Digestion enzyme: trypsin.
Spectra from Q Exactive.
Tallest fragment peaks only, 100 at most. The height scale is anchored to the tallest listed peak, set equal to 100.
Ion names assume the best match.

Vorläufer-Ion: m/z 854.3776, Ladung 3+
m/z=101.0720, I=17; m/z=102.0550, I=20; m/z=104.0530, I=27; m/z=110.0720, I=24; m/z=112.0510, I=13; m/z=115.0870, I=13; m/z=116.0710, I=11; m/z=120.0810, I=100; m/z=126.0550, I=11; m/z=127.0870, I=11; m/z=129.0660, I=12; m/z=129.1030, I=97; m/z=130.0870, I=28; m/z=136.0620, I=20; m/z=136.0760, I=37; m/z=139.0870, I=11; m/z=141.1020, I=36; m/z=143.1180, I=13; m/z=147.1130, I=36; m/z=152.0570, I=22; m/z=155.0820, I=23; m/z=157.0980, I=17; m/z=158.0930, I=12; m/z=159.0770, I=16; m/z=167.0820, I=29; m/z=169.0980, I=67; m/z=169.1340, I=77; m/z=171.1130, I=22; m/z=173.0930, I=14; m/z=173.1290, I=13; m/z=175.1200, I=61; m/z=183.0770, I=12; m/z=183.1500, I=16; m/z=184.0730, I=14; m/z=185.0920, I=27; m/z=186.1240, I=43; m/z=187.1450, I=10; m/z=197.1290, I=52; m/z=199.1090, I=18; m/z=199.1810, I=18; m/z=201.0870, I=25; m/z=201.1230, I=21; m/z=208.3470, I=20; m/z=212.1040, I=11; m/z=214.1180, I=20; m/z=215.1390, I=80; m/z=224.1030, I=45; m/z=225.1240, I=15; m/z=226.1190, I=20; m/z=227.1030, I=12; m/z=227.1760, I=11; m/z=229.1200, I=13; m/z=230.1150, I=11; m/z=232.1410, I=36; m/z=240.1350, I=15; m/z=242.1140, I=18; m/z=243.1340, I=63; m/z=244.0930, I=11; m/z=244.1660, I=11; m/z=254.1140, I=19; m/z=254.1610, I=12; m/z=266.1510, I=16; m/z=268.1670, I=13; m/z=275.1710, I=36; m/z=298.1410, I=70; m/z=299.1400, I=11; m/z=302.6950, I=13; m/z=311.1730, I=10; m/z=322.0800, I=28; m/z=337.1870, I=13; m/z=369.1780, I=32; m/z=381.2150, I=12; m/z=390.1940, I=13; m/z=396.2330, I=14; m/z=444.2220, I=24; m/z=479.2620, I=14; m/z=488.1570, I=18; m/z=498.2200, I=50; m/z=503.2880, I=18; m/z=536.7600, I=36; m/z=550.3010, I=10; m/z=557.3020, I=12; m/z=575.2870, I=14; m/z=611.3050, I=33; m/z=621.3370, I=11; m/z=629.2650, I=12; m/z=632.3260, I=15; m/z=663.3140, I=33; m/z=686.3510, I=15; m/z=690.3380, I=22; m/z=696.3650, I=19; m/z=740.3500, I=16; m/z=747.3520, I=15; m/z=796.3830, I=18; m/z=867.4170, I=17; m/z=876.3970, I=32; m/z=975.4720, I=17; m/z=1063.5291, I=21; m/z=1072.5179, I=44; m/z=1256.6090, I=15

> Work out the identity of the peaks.
ion	m/z
y1	147.1130
y3	275.1710
y4	390.1940
y5	503.2880
y6	632.3260
y7	747.3520
y8	876.3970
y9	975.4720
y10	1072.5179
y10²⁺	536.7600
y12	1256.6090
b2	243.1340
y1-H2O	129.1030
y1-NH3	130.0870
y2-NH3	201.1230
y13-H3PO4²⁺	663.3140
y15-H3PO4²⁺	740.3500
b2-H2O	225.1240
b10-H2O	1063.5291
a1	102.0550
a2	215.1390
int. DGA	244.0930
int. LPG	268.1670
int. PAE	298.1410
int. PGS(+79.97)	322.0800
int. PAEA	369.1780
int. PSPV	381.2150
int. PAEAE	498.2200
int. PAEAEL	611.3050
imm M	104.0530

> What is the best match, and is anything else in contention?
1. EIMPAEAELPGS(+79.97)PSPVEDELDGAK - probable
2. EIMPAEAELPGSPS(+79.97)PVEDELDGAK - outside chance